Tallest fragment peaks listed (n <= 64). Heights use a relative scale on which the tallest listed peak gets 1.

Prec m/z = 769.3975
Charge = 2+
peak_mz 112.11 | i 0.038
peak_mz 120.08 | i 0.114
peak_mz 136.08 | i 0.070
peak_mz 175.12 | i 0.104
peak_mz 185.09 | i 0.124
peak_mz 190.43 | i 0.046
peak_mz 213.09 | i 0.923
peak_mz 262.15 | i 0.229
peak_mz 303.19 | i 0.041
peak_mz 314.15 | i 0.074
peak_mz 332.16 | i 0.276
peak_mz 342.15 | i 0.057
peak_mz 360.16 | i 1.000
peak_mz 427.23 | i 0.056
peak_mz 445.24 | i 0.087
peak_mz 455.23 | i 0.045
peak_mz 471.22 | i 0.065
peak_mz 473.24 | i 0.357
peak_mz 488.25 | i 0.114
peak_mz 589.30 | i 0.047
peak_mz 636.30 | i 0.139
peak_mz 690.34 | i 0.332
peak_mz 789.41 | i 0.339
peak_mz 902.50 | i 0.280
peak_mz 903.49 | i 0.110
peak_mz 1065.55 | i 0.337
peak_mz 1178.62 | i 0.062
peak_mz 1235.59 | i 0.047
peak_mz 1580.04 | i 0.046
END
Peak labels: 175.12: y1, 262.15: y2, 488.25: y4, 589.30: y5, 690.34: y6, 789.41: y7, 902.50: y8, 1065.55: y9, 213.09: b2, 360.16: b3, 473.24: b4, 636.30: b5, 471.22: y4-NH3, 342.15: b3-H2O, 455.23: b4-H2O, 185.09: a2, 332.16: a3, 445.24: a4, 120.08: imm. F, 136.08: imm. Y
Peptide: [Delta:H(2)C(2)]-EGFLYLVTTPESR (confidence 90%)
Theoretical neutral mass: 1536.7824 Da | Mass error: -1.3 ppm | Matched intensity: 91% | Bonds covered: 10 of 12 | Protein: 3-hydroxyacyl-CoA dehydrogenase (H16_A1526, Q0KBG3) | Residues: 253-265 | Organism: Cupriavidus necator

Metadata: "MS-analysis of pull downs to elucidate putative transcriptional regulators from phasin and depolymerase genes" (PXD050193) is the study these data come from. The specimen is from Cupriavidus necator H16. Experimental condition: strain: Re2058/pCB113 (derived from H16); material: promoter pull-down eluate from crude protein extract; medium: mineral salts medium with canola oil and urea; treatment: promoter DNA pull-down. Digest: trypsin. Mass spectrometer used: Q Exactive HF. The peak lists were processed by MaxQuant, which moves fragments of known charge to their 1+ m/z.